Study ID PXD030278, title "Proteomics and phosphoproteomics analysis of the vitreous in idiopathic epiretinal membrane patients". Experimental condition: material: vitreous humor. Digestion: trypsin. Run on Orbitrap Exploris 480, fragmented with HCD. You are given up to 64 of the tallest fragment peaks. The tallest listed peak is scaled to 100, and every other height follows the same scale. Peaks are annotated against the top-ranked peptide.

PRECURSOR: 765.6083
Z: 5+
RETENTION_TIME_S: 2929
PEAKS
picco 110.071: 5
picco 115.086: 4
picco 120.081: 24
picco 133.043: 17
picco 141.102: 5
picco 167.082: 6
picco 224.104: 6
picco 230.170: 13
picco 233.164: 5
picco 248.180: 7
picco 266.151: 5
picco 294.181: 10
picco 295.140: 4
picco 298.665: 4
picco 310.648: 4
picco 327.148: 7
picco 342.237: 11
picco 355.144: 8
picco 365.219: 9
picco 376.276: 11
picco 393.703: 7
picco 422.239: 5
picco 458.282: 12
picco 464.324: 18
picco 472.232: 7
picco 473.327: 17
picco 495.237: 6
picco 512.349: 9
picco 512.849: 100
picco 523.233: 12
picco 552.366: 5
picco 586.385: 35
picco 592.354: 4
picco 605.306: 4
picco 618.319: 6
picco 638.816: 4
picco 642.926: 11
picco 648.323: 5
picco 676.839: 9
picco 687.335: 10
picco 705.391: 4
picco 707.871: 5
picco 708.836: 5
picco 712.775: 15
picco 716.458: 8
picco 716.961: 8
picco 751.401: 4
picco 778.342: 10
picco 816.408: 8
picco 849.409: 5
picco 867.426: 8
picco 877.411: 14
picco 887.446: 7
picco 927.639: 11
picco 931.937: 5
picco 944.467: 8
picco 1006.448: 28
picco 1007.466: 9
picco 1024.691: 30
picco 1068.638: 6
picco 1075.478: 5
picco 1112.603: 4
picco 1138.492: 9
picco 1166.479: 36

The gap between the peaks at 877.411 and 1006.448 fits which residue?
Delta = 129.037; match: glutamate (E) (residue mass 129.043).

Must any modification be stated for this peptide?
Yes. The peptide carries the following: a TMT 6/10/11-plex tag on the N-terminus, succinylation on K1, carbamidomethylation on C2, carbamidomethylation on C3, carbamidomethylation on C6, carbamidomethylation on C9, a TMT 6/10/11-plex tag on K25 and a TMT 6/10/11-plex tag on K27.

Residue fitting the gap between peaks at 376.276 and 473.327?
With a residue mass of 97.053, proline (P) matches the gap of 97.051.

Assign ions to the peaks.
120.081 (imm F); 133.043 (imm C(cam)); 230.170 (intact tag); 266.151 (int PAP); 294.181 (int PPV); 342.237 (y(5)+++); 355.144 (int C[Carbamidomethyl]PP); 365.219 (int APPV); 376.276 (y(1)); 422.239 (int PPVAG); 458.282 (b(1)); 464.324 (y(4)++); 473.327 (y(2)); 512.849 (y(5)++); 523.233 (int PPC[Carbamidomethyl]PA); 552.366 (int PPK[TMT6plex]); 586.385 (y(6)++); 618.319 (b(2)); 642.926 (y(7)++); 712.775 (y(16)+++); 716.458 (y(8)++); 716.961 (y(8)++ 13C); 778.342 (b(3)); 877.411 (b(4)); 927.639 (y(4)); 1006.448 (b(5)); 1024.691 (y(5)); 1138.492 (a(6)); 1166.479 (b(6))

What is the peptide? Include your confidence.
[TMT6plex]-K[Succinyl]C[Carbamidomethyl]C[Carbamidomethyl]VEC[Carbamidomethyl]PPC[Carbamidomethyl]PAPPVAGPSVFLFPPK[TMT6plex]PK[TMT6plex] (90%)

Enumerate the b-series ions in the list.
b1, b2, b3, b4, b5 and b6.